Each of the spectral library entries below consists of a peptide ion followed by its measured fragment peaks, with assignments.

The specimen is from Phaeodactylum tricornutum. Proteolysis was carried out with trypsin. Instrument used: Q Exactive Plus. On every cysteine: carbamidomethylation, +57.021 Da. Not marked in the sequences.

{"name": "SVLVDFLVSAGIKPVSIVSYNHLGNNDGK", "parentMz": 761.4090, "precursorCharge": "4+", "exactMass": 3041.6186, "ions": [[211.1434, 209], [213.1589, 406], [215.1021, 109], [215.1379, 228], [216.0973, 169, "internal-SAG"], [228.0963, 142], [228.1330, 139], [230.1127, 135], [233.1635, 211], [235.1065, 382], [242.1494, 121, "internal-AGI"], [243.1330, 138], [255.1689, 166], [261.1594, 284], [263.1013, 677], [268.1639, 332], [281.0610, 133], [282.1793, 109, "b3-H2O"], [284.1590, 141, "internal-PVS"], [300.1905, 972, "b3"], [301.1880, 341], [328.1862, 474, "internal-LVD"], [329.1819, 349, "internal-SAGI"], [333.1905, 380], [339.2002, 131], [348.1180, 141], [362.1688, 391, "internal-VDF"], [366.1281, 125], [369.2180, 173], [376.1852, 659, "internal-DFL"], [396.2202, 202], [428.2506, 289], [446.2755, 190], [447.2621, 240, "internal-FLVS"], [475.2533, 534, "internal-LVDF"], [483.2600, 112], [520.2292, 152], [561.2988, 206], [562.2934, 120], [588.3318, 160], [592.8352, 345], [604.2645, 564, "y6"], [612.3430, 145], [615.3101, 136], [621.3480, 266], [674.3870, 209], [690.3430, 112], [717.3483, 418, "y7"], [718.3619, 139], [724.3717, 176], [728.3866, 114], [745.4240, 459], [747.4399, 324], [757.0648, 123, "y22 3+"], [757.4039, 198, "y22 3+ isotope"], [795.0955, 136], [820.9691, 147], [821.4760, 245], [844.4500, 167], [846.4678, 999], [854.4006, 313, "y8"], [855.4217, 133], [857.4283, 362, "y16 2+"], [874.4634, 120], [882.1219, 125, "y25 3+"], [882.4658, 228], [913.4729, 110], [921.4830, 242, "y17 2+"], [931.4844, 284], [952.5791, 121], [956.5071, 140], [957.5069, 409], [968.4512, 252, "y9"], [969.4763, 139], [974.5248, 634], [1007.0358, 183], [1007.5244, 113], [1033.5414, 125, "y20-NH3 2+"], [1042.0496, 189, "y20 2+"], [1044.5743, 243], [1056.6085, 237], [1085.5635, 574, "y21 2+"], [1087.6058, 257], [1110.5863, 112], [1126.5767, 128, "y22-NH3 2+"], [1131.5336, 277], [1135.0970, 307, "y22 2+"], [1136.0852, 219], [1157.6389, 113], [1184.6753, 339], [1201.5281, 146, "y11-NH3"], [1218.5457, 516, "y11"], [1221.6016, 118], [1241.6890, 480], [1283.7249, 130], [1295.6334, 122], [1317.6174, 251, "y12"], [1517.7255, 171, "y14"], [1696.8329, 164, "y16-NH3"], [1713.8492, 616, "y16"]]}
Chance of being right: 99%

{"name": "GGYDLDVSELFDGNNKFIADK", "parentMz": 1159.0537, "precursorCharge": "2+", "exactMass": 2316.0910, "ions": [[169.0960, 61, "internal-VS-H2O"], [175.1180, 166], [187.1071, 76, "internal-VS"], [193.0960, 62], [201.1222, 151, "internal-DL-CO"], [212.1019, 118], [215.1012, 77, "internal-DV"], [217.0802, 63, "internal-SE"], [226.1177, 126], [228.1334, 77], [229.1171, 209, "internal-DL"], [230.0770, 65], [233.1629, 71, "internal-LF-CO"], [261.1573, 130, "internal-LF"], [262.1378, 383, "y2"], [278.1115, 302, "b3"], [279.0955, 396, "internal-YD"], [330.1634, 127, "internal-SEL"], [333.1755, 872, "y3"], [336.1177, 187, "internal-GYD"], [343.1607, 139], [344.1419, 268, "internal-DLD"], [346.1753, 60], [365.1434, 63, "a4"], [375.1272, 118, "b4-H2O"], [393.1380, 999, "b4"], [413.1663, 61], [419.1570, 64], [431.1732, 61, "internal-DVSE"], [446.2575, 362, "y4"], [447.1865, 173], [461.2019, 242], [478.2273, 341, "a5"], [490.1562, 142], [492.2052, 60], [506.2231, 335, "b5"], [507.2104, 163], [508.1668, 199], [512.2108, 134], [561.2700, 143], [575.2426, 122], [575.3206, 63, "y5-H2O"], [593.3295, 400, "y5"], [603.2347, 329, "b6-H2O"], [621.2473, 436, "b6"], [659.2761, 68], [674.3578, 67], [675.3008, 157], [676.3000, 195], [692.3225, 129, "a7"], [702.3083, 139, "b7-H2O"], [720.3184, 334, "b7"], [721.4192, 70, "y6"], [772.3626, 129], [789.3707, 75], [799.3873, 67, "y14 2+"], [800.3882, 73], [806.3555, 66], [807.3493, 143, "b8"], [823.3653, 75], [835.4579, 141, "y7"], [848.9239, 154, "y15 2+"], [860.4250, 123], [881.9223, 65], [918.3907, 74, "b9-H2O"], [919.4254, 61], [936.4355, 194, "b17 2+"], [937.4502, 143], [962.9793, 128, "y17 2+"], [975.4523, 71], [989.4927, 69, "y9-NH3"], [1006.5295, 851, "y9"], [1032.4753, 62], [1049.5148, 74], [1104.5311, 159, "y10-NH3"], [1121.5552, 615, "y10"], [1123.5388, 137], [1150.5631, 120], [1152.5345, 171], [1205.0311, 63], [1234.5719, 64], [1235.5994, 121], [1250.5950, 73, "y11-H2O"], [1251.5935, 166, "y11-NH3"], [1265.6096, 161], [1268.6243, 777, "y11"], [1336.6569, 65], [1364.6743, 192, "y12-NH3"], [1381.7059, 454, "y12"], [1451.6836, 190], [1493.7222, 128, "y13-NH3"], [1510.7504, 225, "y13"], [1579.7642, 117, "y14-H2O"], [1580.7701, 126, "y14-NH3"], [1581.7480, 120], [1597.7784, 883, "y14"], [1696.8458, 258, "y15"], [1794.8597, 141, "y16-NH3"], [1811.8696, 273, "y16"], [1871.8494, 61, "b17"]]}
Chance of being right: 99%

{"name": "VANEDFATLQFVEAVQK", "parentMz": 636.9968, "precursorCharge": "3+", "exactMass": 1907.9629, "ions": [[136.0753, 973], [143.1176, 794, "a2"], [147.1124, 530, "y1"], [155.0811, 168], [157.1332, 240], [159.0762, 213], [159.0911, 279], [169.0970, 225], [171.1125, 507, "b2"], [173.1280, 229], [175.1183, 612], [183.0756, 89], [183.1494, 114], [185.1278, 136], [185.1637, 281], [186.0869, 239], [186.1231, 206], [187.0707, 135], [187.1072, 242], [187.1436, 319], [191.1176, 435], [197.1278, 144], [199.1068, 180], [200.1024, 188], [201.0861, 151], [201.1228, 483], [211.0705, 189], [213.0861, 90], [213.1592, 88], [215.1384, 248], [219.1124, 334], [219.1483, 423], [226.0816, 150], [228.1339, 303], [229.1173, 304], [231.1125, 185], [233.1643, 162], [235.1071, 132], [240.1344, 288], [242.1490, 442], [244.0906, 298], [244.1286, 89], [247.1437, 254], [248.1390, 161], [254.1496, 167], [257.1600, 410, "a3"], [258.1439, 692, "y2-NH3"], [275.1704, 543, "y2"], [280.0918, 92], [282.1447, 136, "internal-VEA-H2O"], [285.1554, 156, "b3"], [294.1811, 145], [298.1029, 157], [299.1711, 266, "internal-AVQ"], [300.1535, 488, "internal-VEA"], [329.1909, 256], [351.1671, 139], [358.1753, 138], [359.1188, 217, "internal-NED"], [374.2380, 345, "y3"], [414.1975, 140, "b4"], [415.6876, 199], [417.1742, 159], [432.2438, 137], [445.2770, 495, "y4"], [447.2214, 294, "internal-FVEA"], [465.7567, 161, "y8-H2O 2+"], [488.3185, 203], [529.2228, 178, "b5"], [542.2948, 163], [546.2896, 195], [547.2797, 87], [556.3060, 214, "y5-H2O"], [558.2606, 189], [574.3176, 877, "y5"], [575.3101, 234], [593.3108, 207], [673.3872, 712, "y6"], [674.3821, 241], [698.3873, 364], [700.3984, 372], [716.3735, 248], [727.8974, 210], [728.3964, 219], [748.4363, 215], [776.3699, 178], [785.4169, 90], [793.3839, 144], [797.4568, 163], [803.4180, 171], [820.4550, 999, "y7"], [830.3613, 396, "b8-H2O"], [877.4152, 426], [884.4799, 148], [931.4865, 486, "y8-NH3"], [948.5078, 300, "y8"], [959.5123, 153], [974.5293, 178], [975.5502, 215], [998.5125, 225]]}
Chance of being right: 99%

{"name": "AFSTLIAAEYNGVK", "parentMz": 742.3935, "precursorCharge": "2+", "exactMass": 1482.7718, "ions": [[110.0712, 203], [115.0863, 52, "internal-AA-CO"], [120.0805, 999, "immonium F"], [127.0862, 88], [129.1018, 379, "y1-H2O"], [130.0860, 127, "y1-NH3"], [136.0752, 438, "immonium Y"], [141.1015, 54], [143.0809, 84, "internal-AA"], [143.1173, 114], [147.1121, 222, "y1"], [155.0812, 60], [157.1329, 95, "internal-IA-CO"], [159.0756, 72], [159.0891, 73], [169.0966, 47], [169.1328, 77], [171.0755, 147, "internal-ST-H2O"], [171.1117, 70], [171.1482, 50], [173.0912, 45, "internal-AE-CO"], [173.1276, 45], [175.1184, 203], [181.0962, 46], [183.1120, 56], [183.1482, 51], [185.1273, 122, "internal-IA"], [186.1228, 48], [187.0703, 48], [187.1064, 53], [187.1432, 149, "internal-TL-CO"], [189.0861, 52, "internal-ST"], [191.1170, 699, "a2"], [197.1273, 85, "internal-TL-H2O"], [199.1067, 46], [199.1796, 85, "internal-LI-CO"], [200.1388, 44], [201.0863, 59, "internal-AE"], [201.1219, 92], [207.1117, 48, "internal-FS-CO"], [211.1426, 47], [212.1017, 54], [215.1377, 144, "internal-TL"], [219.1119, 536, "b2"], [226.1177, 58], [227.1742, 59, "internal-LI"], [228.1328, 62], [235.1050, 66, "internal-FS"], [240.1333, 52], [244.1278, 122], [256.1638, 46, "internal-IAA"], [259.1791, 74], [266.1486, 83], [268.1638, 71], [271.1392, 63, "internal-NGV"], [272.1223, 73, "internal-AAE"], [284.1591, 258, "internal-STL-H2O"], [287.1732, 99], [288.1330, 161, "b3-H2O"], [298.2108, 51, "internal-LIA"], [300.1305, 65], [302.1695, 123, "internal-STL"], [303.2014, 153, "y3"], [306.1428, 92, "b3"], [318.1439, 78], [332.1958, 95], [335.1343, 74, "internal-YNG"], [337.1848, 66], [344.1595, 64], [355.1968, 137], [371.1687, 258], [373.2067, 115], [385.2076, 50, "internal-IAAE"], [389.1804, 282, "b4-H2O"], [400.2173, 70, "y4-NH3"], [407.1931, 87, "b4"], [417.2433, 237, "y4"], [431.2286, 57], [434.2006, 45, "internal-YNGV"], [435.1857, 45, "internal-AAEY"], [457.2430, 82], [474.2724, 66], [475.2571, 52], [484.2550, 140], [492.2810, 73, "a5"], [502.2652, 174, "b5-H2O"], [520.2763, 101, "b5"], [563.2776, 49, "y5-NH3"], [580.3071, 301, "y5"], [606.2490, 45], [709.3488, 177, "y6"], [763.3669, 51], [780.3848, 456, "y7"], [834.3900, 71, "y8-NH3"], [851.4217, 971, "y8"], [947.4783, 63, "y9-NH3"], [964.5049, 626, "y9"], [1077.5917, 164, "y10"], [1178.6351, 72, "y11"], [1265.6700, 119, "y12"]]}
Chance of being right: 99%